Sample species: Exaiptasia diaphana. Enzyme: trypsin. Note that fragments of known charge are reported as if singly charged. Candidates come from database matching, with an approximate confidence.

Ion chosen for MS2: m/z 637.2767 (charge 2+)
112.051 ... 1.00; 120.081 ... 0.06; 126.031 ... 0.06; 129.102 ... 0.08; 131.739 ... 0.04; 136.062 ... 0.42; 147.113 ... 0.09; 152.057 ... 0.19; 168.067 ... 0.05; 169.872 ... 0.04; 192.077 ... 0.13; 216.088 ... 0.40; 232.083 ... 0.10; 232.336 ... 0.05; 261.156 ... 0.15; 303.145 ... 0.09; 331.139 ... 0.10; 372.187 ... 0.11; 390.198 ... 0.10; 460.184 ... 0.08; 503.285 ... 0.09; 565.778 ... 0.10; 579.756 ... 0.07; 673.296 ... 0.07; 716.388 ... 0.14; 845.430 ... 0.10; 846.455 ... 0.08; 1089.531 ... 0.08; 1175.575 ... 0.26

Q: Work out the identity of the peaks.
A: 147.113 [y1 +K]; 261.156 [y2 +N]; 390.198 [y3 +E]; 503.285 [y4 +I]; 716.388 [y6 +NV]; 845.430 [y7 +E]; 129.102 [y1-H2O]; 372.187 [y3-H2O]; 331.139 [b3-H3PO4]; 460.184 [b4-H3PO4]; 673.296 [b6-H3PO4]; 120.081 [F immonium]

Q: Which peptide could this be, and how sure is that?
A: NS(+79.97)FENVIENK, probability 0.99